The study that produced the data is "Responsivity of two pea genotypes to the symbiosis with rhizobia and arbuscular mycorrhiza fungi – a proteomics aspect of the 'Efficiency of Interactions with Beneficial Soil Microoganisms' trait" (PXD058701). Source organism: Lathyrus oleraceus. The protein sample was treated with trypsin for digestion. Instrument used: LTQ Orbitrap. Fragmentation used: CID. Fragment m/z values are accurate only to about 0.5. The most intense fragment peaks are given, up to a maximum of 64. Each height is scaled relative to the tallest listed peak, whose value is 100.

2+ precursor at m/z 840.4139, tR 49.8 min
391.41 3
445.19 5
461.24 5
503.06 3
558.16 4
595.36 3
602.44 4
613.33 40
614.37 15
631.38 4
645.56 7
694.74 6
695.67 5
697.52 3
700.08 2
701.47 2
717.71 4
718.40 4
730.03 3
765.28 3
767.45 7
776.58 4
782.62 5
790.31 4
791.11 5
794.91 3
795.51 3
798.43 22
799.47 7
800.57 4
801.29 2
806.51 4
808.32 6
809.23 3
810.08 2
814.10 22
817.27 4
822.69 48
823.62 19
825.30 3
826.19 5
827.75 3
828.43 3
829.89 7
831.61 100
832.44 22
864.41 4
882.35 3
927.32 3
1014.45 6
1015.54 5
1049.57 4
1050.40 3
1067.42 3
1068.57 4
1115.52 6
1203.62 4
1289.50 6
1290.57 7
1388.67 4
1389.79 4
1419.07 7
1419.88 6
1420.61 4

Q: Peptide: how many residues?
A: 16 amino acid residues.

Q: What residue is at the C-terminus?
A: Lysine, i.e. K.

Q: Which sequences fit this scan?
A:
  QYVSSTSEGKPASNPK - very high, 99%

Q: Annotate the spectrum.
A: 831.61 precursor-H2O++, 613.33 y6, 798.43 y8, 614.37 y6 iso1, 799.47 y8 iso1, 1014.45 y10, 1115.52 y11, 1289.50 y13, 445.19 y4, 461.24 b4-NH3, 1388.67 y14, 864.41 b8-H2O, 1389.79 y14 iso1, 1067.42 b10, 882.35 b8, 595.36 y6-H2O

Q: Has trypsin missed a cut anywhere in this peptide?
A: None.